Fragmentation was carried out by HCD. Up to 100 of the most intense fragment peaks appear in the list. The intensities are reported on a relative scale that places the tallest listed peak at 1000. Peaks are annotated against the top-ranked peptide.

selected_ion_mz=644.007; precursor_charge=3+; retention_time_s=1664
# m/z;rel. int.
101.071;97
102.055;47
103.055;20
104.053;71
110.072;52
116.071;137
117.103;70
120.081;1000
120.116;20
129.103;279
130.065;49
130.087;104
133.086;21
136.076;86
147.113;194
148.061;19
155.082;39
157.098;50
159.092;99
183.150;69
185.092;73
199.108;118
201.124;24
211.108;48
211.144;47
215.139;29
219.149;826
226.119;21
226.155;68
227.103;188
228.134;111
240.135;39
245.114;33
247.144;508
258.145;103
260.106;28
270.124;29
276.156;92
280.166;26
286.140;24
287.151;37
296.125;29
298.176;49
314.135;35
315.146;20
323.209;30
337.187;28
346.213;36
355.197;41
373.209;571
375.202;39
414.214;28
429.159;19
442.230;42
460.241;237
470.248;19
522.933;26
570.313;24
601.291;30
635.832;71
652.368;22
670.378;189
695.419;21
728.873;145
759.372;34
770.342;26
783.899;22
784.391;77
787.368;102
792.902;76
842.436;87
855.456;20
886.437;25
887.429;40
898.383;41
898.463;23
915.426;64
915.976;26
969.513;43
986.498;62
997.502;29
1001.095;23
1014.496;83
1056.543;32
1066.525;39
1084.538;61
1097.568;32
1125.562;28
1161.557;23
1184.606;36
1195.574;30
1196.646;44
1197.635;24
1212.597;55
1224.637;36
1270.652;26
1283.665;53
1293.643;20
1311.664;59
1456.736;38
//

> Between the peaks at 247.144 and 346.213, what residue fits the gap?
The two peaks differ by 99.069; this matches valine (V), residue mass 99.068.

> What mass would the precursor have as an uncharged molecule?
Multiplying (m/z − 1.00728) by 3 gives a neutral mass of 1928.999 Da.

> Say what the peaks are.
147.11 [y1 +K], 276.16 [y2 +E], 373.21 [y3 +P], 460.24 [y4 +S], 670.38 [y6 +PL], 855.46 [y8 +GQ], 570.31 [y10++ +QR], 1270.65 [y11 +M], 635.83 [y11++], 1456.74 [y12 +W], 728.87 [y12++], 792.90 [y13++ +Q], 842.44 [y14++ +V], 915.98 [y15++ +F], 247.14 [b2 +VF], 346.21 [b3 +V], 129.10 [y1-H2O], 130.09 [y1-NH3], 258.15 [y2-H2O], 355.20 [y3-H2O], 442.23 [y4-H2O], 652.37 [y6-H2O], 783.90 [y13-H2O++], 784.39 [y13-NH3++], 219.15 [a2], 157.10 [internal SP-CO], 183.15 [internal PL-CO], 185.09 [internal SP], 199.11 [internal PE-CO], 201.12 [internal LS], 211.14 [internal PL], 226.12 [internal QP], 227.10 [internal PE], 228.13 [internal VQ], 260.11 [internal MQ], 280.17 [internal PLS-H2O], 287.15 [internal QW-CO], 296.13 [internal SPE-H2O], 298.18 [internal PLS], 314.14 [internal SPE], 315.15 [internal QW], 375.20 [internal FVQ], 414.21 [internal VQW], 470.25 [internal QRGQ], 101.07 [imm Q], 102.06 [imm E], 104.05 [imm M], 120.08 [imm F], 159.09 [imm W]

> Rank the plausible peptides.
VFVQWMQRGQPLSPEK [firm, 99%]

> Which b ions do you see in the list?
b2 and b3.

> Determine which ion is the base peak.
m/z 120.081 = imm F; the immonium ion of phenylalanine.